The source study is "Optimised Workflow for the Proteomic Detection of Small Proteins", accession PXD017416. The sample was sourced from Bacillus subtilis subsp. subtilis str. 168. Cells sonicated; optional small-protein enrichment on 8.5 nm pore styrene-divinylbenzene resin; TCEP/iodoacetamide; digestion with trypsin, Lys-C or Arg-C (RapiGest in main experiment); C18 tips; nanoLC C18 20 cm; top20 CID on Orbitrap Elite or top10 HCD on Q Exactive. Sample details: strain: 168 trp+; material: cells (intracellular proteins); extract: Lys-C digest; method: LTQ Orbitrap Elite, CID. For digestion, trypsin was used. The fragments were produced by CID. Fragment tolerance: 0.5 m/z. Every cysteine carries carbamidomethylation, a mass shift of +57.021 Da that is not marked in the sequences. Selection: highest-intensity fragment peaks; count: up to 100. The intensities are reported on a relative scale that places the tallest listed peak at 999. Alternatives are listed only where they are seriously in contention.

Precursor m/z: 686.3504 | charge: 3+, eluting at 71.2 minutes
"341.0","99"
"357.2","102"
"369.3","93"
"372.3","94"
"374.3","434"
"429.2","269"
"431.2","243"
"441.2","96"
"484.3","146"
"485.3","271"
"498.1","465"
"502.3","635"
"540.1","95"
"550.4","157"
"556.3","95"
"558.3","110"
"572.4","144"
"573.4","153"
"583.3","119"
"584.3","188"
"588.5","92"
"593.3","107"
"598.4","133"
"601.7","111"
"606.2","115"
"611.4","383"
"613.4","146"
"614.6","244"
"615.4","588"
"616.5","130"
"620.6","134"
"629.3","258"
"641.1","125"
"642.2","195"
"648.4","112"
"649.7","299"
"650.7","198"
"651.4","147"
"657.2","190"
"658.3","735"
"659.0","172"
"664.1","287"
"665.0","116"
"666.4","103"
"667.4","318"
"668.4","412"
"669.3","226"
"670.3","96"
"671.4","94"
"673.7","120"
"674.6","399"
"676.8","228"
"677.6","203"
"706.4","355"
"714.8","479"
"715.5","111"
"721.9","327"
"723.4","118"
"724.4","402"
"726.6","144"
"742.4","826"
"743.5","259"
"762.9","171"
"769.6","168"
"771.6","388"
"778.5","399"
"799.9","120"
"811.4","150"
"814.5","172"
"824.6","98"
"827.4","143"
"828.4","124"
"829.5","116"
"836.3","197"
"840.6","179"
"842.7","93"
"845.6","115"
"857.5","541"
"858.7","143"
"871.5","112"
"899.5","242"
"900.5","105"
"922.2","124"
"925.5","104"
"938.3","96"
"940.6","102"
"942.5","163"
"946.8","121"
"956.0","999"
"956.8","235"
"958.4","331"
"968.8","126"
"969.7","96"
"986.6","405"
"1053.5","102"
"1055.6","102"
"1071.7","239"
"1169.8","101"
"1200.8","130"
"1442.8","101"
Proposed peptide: EGAEQ(+0.98)IISEIQ(+0.98)NQLQNLK
P(correct): 95%
Mods: deamidation on Q5 and deamidation on Q11
Mass error: -1.5 ppm
Intensity explained: 45%
Bond coverage: 12 of 17
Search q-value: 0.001
Protein's organism: Bacillus subtilis
Precursor neutral mass: 2056.029 Da
Ions assigned: 374.3 is y3 +NLK, 502.3 is y4 +Q, 615.4 is y5 +L, 743.5 is y6 +Q, 857.5 is y7 +N, 986.6 is y8 +Q(+0.98), 550.4 is y9++ +I, 714.8 is y12++ +ISE, 771.6 is y13++ +I, 629.3 is b6, 742.4 is b7 +I, 958.4 is b9 +SE, 721.9 is b13++, 778.5 is b14++ +L, 842.7 is b15++ +Q, 899.5 is b16++ +N, 956.0 is b17++ +L, 357.2 is y3-NH3, 484.3 is y4-H2O, 485.3 is y4-NH3, 598.4 is y5-NH3, 724.4 is b7-H2O, 811.4 is b8-H2O, 1053.5 is b10-H2O, 658.3 is y11++ or b12++, 616.5 is y5 13C, 858.7 is y7 13C